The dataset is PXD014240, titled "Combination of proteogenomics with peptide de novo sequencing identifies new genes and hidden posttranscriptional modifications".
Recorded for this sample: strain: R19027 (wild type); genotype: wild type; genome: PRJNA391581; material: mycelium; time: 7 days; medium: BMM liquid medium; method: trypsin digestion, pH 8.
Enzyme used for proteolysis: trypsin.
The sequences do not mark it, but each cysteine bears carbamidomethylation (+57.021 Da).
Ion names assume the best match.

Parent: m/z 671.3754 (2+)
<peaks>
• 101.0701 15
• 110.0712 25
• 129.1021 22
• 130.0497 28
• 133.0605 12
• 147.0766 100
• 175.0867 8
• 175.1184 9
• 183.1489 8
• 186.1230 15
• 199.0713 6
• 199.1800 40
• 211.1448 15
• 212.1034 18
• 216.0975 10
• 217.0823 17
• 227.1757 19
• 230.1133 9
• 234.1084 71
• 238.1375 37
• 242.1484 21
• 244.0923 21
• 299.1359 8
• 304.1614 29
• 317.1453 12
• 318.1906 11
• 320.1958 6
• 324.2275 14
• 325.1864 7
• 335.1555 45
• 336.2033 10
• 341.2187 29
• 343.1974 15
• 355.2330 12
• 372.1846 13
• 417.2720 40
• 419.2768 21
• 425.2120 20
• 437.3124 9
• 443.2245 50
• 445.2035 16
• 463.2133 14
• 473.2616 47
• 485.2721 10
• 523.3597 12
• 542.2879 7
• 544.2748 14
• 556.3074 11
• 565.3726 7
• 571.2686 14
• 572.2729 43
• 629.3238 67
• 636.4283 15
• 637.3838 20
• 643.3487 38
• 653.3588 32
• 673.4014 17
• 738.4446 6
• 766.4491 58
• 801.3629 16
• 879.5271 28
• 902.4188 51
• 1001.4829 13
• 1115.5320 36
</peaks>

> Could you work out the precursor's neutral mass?
1340.736 Da, found by subtracting 1.00728 from the m/z and multiplying the difference by 2.

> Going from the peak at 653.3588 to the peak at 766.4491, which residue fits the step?
The separation is 113.0903, consistent with leucine or isoleucine (L/I) at residue mass 113.0841.

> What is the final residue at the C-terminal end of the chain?
Q, glutamine.

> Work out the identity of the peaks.
147.0766: y1 +Q, 234.1084: y2 +S, 335.1555: y3 +T, 463.2133: y4 +Q, 244.0923: b2 +DQ, 372.1846: b3 +K, 443.2245: b4 +A, 653.3588: b6 +PI, 766.4491: b7 +I, 879.5271: b8 +L, 130.0497: y1-NH3, 217.0823: y2-NH3, 317.1453: y3-H2O, 445.2035: y4-H2O, 425.2120: b4-H2O, 216.0975: a2, 738.4446: a7, 324.2275: internal-PII, 325.1864: internal-LQT-H2O, 343.1974: internal-LQT, 355.2330: internal-ILQ, 437.3124: internal-PIIL, 565.3726: internal-PIILQ, 101.0701: imm Q

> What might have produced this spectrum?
{"DQKAPIILQTSQ": 0.99}

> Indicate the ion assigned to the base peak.
m/z 147.0766: y1, the last residue (Q), charge 1+.

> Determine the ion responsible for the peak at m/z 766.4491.
The peak at m/z 766.4491 comes from b7, that is, the first 7 residues (DQKAPII), charge 1+.

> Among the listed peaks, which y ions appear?
y1, y2, y3 and y4.